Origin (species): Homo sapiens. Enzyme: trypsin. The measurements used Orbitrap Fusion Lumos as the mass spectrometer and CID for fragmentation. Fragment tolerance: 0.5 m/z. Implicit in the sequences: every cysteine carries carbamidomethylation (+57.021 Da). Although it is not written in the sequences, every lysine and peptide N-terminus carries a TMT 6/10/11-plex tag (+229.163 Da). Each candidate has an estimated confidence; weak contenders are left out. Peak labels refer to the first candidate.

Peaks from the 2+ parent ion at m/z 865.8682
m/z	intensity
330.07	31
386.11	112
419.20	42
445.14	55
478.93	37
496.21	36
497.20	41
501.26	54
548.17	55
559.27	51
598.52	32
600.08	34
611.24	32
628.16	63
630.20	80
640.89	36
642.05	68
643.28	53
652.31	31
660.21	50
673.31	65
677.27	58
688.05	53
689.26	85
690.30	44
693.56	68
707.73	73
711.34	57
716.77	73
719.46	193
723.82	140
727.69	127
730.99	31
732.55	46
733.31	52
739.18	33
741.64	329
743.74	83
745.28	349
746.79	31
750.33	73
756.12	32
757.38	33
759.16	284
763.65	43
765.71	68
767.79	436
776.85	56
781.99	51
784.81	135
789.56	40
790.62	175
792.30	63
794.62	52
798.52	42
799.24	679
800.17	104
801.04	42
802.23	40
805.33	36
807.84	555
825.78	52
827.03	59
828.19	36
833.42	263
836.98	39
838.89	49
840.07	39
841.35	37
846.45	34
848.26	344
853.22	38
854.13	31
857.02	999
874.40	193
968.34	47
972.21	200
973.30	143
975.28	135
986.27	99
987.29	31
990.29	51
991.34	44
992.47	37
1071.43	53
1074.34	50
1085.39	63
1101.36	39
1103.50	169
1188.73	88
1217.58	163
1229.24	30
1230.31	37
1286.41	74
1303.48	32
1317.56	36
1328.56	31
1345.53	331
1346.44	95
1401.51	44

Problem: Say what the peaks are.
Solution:
ion	m/z
y3	386.11
b3	501.26
y5	628.16
b4	630.20
y6-17	739.18
b11^2	741.64
b5	745.28
b12^2	799.24
p-18^2	857.02
b6	874.40
y8-18	968.34
b7	975.28
y8	986.27
y8 13C	987.29
b8-18	1085.39
y9	1101.36
b8	1103.50
b9	1217.58
y10	1230.31
b10-17	1328.56
b10	1345.53
b10 13C	1346.44

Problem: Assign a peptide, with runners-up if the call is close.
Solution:
- AAEEDETQNQHDD (99%)

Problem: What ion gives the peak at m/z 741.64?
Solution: At m/z 741.64 the ion is b11^2, which denotes the first 11 residues (AAEEDETQNQH), charge 2+.

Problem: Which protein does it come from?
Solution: DNA topoisomerase 2-beta (TOP2B, Q02880), residues 1118 to 1130.

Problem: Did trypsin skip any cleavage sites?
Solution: Missed cleavages: none.

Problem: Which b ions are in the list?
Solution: b3, b4, b5, b6, b7, b8, b9, b10, b11 and b12.